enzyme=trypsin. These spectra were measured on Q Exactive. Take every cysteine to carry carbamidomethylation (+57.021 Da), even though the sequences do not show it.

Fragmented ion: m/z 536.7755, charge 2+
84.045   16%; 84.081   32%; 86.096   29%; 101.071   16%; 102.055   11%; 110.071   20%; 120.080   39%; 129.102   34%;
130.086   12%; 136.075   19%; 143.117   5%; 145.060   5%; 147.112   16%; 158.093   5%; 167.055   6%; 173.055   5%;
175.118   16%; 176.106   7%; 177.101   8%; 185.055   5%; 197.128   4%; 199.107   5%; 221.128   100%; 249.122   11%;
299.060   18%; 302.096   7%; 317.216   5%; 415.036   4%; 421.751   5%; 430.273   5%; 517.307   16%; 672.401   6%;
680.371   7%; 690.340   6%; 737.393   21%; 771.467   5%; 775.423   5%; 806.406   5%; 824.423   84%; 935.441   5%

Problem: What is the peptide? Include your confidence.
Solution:
* TFSGYSGVVR, probability 0.99

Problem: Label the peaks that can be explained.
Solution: {"imm F": 120.08, "imm Y": 136.08, "internal-SG": 145.06, "y1-NH3": 158.09, "y1": 175.12, "a2": 221.13, "b2": 249.12, "y4": 430.27, "y5": 517.31, "y6": 680.37, "y7": 737.39, "y8-H2O": 806.41, "y8": 824.42}

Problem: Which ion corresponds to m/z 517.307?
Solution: At m/z 517.307 the ion is y5, which denotes the last 5 residues (SGVVR), charge 1+.

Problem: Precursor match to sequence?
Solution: Calculated m/z: 536.7747; error: +1.4 ppm.